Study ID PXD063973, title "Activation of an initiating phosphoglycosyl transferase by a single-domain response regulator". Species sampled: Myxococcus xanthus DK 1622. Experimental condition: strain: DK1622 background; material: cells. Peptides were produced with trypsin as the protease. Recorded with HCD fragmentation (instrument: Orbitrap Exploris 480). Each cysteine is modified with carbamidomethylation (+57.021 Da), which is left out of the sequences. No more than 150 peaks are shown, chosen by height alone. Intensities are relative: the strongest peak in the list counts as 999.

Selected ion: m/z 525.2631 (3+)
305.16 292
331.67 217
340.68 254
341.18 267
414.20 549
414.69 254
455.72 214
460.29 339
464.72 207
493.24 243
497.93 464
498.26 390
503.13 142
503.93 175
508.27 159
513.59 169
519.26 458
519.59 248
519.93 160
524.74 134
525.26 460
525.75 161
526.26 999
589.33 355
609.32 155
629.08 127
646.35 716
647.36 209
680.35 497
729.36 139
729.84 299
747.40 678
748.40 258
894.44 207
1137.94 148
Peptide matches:
- VRHDTAM(+15.99)TGEATLR (99%)
PTMs: oxidation on M7
Molecular formula: C63H108N22O23S
Precursor mass error: -0.2 ppm
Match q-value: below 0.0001
Precursor neutral mass: 1572.767 Da
Explained peaks:
b5^2 305.16
b6-H2O^2 331.67
b6^2 340.68
b7^2 414.20
b7^2+i 414.69
b8-H2O^2 455.72
y4 460.29
b8^2 464.72
b9^2 493.24
precursor-CH4SO^3 503.93
b4 508.27
precursor-H2O^3 519.26
precursor-H2O^3+i 519.59
precursor-H2O^3+2i 519.93
precursor^3 525.26
y5 589.33
b5 609.32
y6 646.35
y6+i 647.36
b6 680.35
y7 747.40
y7+i 748.40
y8 894.44